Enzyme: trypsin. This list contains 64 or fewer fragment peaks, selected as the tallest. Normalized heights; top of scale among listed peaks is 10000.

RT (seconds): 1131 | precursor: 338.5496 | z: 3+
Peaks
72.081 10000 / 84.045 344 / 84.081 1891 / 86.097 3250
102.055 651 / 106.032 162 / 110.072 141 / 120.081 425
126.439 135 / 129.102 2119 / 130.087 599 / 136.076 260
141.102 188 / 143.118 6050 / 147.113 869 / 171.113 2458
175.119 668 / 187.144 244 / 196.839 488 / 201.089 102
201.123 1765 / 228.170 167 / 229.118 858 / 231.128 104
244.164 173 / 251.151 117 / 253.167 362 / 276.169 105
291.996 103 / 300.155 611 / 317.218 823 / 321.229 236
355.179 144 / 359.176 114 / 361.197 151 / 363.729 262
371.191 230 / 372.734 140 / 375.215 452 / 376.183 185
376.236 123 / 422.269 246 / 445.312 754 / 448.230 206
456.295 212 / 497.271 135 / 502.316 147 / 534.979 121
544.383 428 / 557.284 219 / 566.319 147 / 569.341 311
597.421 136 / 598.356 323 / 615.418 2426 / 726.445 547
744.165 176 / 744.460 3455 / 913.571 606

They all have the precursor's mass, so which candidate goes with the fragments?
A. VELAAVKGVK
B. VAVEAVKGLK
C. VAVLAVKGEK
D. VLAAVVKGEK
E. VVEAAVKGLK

Option B. Series b and y, matched ions: 2 for A, 9 for B, 5 for C, 1 for D and 5 for E.

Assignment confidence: 0.99
Assigned peaks: Imm-V (72.081); Imm-E-H2O (84.045); Imm-K-NH3 (84.081); Imm-L/I (86.097); Imm-E (102.055); y1-H2O (129.102); y1-NH3 (130.087); a2 (143.118); y1 (147.113); b2 (171.113); int. EA (201.089); int. VE-CO (201.123); int. VK (228.170); int. VE (229.118); int. AVE (300.155); y3 (317.218); y7-H2O++ (363.729); int. AVEA (371.191); y7++ (372.734); y8++ (422.269); y4 (445.312); y5 (544.383); y6 (615.418); y7-H2O (726.445); y7 (744.460)